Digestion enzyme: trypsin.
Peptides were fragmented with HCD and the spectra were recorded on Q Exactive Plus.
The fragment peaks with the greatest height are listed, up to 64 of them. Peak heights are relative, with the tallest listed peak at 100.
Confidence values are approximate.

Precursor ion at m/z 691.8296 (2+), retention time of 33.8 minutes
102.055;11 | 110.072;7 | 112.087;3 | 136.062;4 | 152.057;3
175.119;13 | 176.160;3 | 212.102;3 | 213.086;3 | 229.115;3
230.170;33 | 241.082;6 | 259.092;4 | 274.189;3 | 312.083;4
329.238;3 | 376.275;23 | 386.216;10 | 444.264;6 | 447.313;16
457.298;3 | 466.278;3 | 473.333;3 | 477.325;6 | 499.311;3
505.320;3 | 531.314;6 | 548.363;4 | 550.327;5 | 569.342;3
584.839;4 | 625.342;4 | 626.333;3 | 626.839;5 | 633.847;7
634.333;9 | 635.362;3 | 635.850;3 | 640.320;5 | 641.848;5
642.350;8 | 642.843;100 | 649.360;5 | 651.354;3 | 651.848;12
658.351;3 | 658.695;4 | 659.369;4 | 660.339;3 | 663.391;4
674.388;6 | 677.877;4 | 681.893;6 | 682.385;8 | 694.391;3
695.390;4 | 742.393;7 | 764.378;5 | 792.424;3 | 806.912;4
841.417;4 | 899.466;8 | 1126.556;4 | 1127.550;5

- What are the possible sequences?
  [TMT6plex]-VDSEGIS[Phospho]PNR - near certain

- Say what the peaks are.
  Imm-E (102.055), Imm-R-NH3 (112.087), y1+ (175.119), intact tag (230.170), b1+ (329.238), y3+ (386.216), b2+ (444.264), y6-H3PO4+ (625.342), p-H3PO4++ (642.843), b4+ (660.339), y8-H3PO4+ (841.417), b7-H3PO4+ (899.466)